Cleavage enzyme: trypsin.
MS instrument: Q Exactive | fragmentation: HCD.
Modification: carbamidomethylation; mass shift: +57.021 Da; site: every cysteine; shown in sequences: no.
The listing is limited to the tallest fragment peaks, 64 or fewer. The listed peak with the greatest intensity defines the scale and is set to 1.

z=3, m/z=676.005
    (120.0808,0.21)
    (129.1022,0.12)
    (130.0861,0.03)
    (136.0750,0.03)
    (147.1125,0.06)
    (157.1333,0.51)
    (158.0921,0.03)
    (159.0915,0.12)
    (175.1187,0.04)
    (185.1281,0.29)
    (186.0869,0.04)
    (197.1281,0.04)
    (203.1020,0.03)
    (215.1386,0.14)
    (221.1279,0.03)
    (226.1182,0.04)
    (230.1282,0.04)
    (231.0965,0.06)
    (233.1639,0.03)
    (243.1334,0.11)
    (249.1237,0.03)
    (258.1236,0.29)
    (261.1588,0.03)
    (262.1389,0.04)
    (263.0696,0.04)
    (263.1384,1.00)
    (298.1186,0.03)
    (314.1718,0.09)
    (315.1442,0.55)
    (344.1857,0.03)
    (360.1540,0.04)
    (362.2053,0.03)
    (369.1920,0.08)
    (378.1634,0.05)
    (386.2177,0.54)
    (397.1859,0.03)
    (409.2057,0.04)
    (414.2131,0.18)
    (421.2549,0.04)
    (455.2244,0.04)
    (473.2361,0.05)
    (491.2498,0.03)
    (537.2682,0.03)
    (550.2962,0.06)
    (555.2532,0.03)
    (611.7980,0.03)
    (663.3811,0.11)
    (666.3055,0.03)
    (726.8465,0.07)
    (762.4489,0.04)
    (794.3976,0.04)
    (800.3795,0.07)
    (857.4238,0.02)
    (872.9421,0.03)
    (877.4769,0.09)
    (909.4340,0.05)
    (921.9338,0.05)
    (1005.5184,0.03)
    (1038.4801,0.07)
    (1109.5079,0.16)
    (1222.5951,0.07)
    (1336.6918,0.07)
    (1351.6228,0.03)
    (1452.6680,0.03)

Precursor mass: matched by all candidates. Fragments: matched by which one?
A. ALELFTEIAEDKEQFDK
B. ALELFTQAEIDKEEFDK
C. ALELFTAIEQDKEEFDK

A, i.e. ALELFTEIAEDKEQFDK. Ion types: b and y; matched: 19 for A, 9 for B and 10 for C.

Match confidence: 99%
Fragment assignments: 157.1333 = a_2; 185.1281 = b_2; 120.0808 = imm F; 1109.5079 = y_9; 129.1022 = y_1-H2O; 314.1718 = b_3; 1222.5951 = y_10; 800.3795 = y_13 2+; 726.8465 = y_12 2+; 1038.4801 = y_8; 147.1125 = y_1; 909.4340 = y_7; 378.1634 = int. FTE; 409.2057 = y_3; 262.1389 = y_2; 455.2244 = y_7 2+; 360.1540 = int. FTE-H2O; 794.3976 = y_6; 611.7980 = y_10 2+; 537.2682 = y_4; 555.2532 = y_9 2+; 1351.6228 = y_11; 666.3055 = y_5; 1452.6680 = y_12; 491.2498 = int. ELFT; 362.2053 = int. LFT; 130.0861 = y_1-NH3